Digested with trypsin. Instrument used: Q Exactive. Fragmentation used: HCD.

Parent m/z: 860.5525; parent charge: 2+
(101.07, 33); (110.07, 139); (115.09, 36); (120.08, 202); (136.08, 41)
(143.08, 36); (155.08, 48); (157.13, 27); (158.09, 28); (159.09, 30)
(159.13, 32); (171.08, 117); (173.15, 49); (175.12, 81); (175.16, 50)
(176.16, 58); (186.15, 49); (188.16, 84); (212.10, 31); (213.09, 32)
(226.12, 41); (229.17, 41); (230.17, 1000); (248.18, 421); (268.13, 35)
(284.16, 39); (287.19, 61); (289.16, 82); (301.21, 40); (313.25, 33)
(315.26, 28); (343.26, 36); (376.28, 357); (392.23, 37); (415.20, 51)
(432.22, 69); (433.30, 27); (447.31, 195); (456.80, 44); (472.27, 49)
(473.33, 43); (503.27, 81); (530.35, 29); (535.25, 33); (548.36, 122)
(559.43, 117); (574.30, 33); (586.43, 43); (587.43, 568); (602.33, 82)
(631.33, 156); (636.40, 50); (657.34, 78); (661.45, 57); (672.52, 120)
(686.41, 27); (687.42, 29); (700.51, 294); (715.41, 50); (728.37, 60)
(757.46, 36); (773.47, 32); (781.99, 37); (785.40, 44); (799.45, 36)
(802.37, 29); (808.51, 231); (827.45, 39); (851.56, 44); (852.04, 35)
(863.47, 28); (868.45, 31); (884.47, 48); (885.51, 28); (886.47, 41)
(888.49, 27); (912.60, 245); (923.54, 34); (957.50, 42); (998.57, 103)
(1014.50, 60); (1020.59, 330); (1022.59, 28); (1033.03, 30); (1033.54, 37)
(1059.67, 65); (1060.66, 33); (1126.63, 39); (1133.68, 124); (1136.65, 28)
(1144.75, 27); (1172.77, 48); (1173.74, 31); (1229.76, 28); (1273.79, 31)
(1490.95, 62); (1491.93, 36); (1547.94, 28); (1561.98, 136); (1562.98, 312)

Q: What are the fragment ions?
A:
m/z 376.28: y1
m/z 447.31: y2
m/z 548.36: y3
m/z 661.45: y4
m/z 808.51: y5
m/z 923.54: y6
m/z 1020.59: y7
m/z 1133.68: y8
m/z 587.43: b1
m/z 700.51: b2
m/z 912.60: b4
m/z 456.80: b4++
m/z 1059.67: b5
m/z 1273.79: b7
m/z 530.35: y3-H2O
m/z 559.43: a1
m/z 672.52: a2
m/z 852.04: parent-NH3++
m/z 120.08: imm. F
m/z 230.17: cleaved tag

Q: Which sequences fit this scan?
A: [TMT6plex]-K[TMT6plex]LPDFLTAK[TMT6plex], probability 0.99

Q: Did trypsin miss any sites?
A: No cut occurred after K1, so the count is 1.

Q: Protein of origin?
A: Apoptosis inhibitor 5 (API5, Q9BZZ5), residues 356 to 364.

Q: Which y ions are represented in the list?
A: y1, y2, y3, y4, y5, y6, y7 and y8.

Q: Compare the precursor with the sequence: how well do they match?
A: Theory gives m/z 860.5524; the error is then +0.1 ppm.